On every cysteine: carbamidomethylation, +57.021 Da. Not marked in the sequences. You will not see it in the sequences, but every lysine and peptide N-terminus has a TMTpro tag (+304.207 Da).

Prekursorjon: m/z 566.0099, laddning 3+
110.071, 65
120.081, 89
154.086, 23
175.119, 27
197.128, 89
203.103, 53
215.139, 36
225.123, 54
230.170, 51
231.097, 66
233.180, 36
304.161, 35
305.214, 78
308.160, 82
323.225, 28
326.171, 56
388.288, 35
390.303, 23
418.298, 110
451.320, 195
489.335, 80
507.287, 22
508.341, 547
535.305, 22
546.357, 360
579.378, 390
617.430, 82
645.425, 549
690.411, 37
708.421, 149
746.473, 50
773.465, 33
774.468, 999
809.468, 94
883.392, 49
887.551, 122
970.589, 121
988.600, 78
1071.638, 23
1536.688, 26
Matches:
1) LAGVELTEAGK (0.99)
PTMs: only the fixed ones; Molecular formula: C63[13C]14H132N14[15N]4O23; Calculated monoisotopic mass: 1695.0064 Da; Precursor mass error: +0.9 ppm; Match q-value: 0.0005; From protein: Uncharacterized protein RGD1565059_predicted (C2h3orf33, A6JVP2); Location: 118-128; Organism: Rattus norvegicus
Assigned peaks: 451.320: y1 | 508.341: y2 | 579.378: y3 | 708.421: y4 | 809.468: y5 | 418.298: b1 | 489.335: b2 | 546.357: b3 | 645.425: b4 | 774.468: b5 | 887.551: b6 | 988.600: b7 | 690.411: y4-H2O | 970.589: b7-H2O | 390.303: a1 | 617.430: a4 | 746.473: a5 | 197.128: int. LT-H2O | 203.103: int. TE-CO | 215.139: int. LT | 231.097: int. TE | 305.214: intact tag

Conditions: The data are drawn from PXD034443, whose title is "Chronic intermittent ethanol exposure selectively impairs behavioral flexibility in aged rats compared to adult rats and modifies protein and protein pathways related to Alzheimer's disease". Sample: Rattus norvegicus. Recorded for this sample: material: hippocampus; time: aged (70 weeks old at start); tmt mix: ethanol gavage and water gavage rats; fraction: 4. Proteins were proteolysed with trypsin. Instrument of acquisition: Q Exactive HF.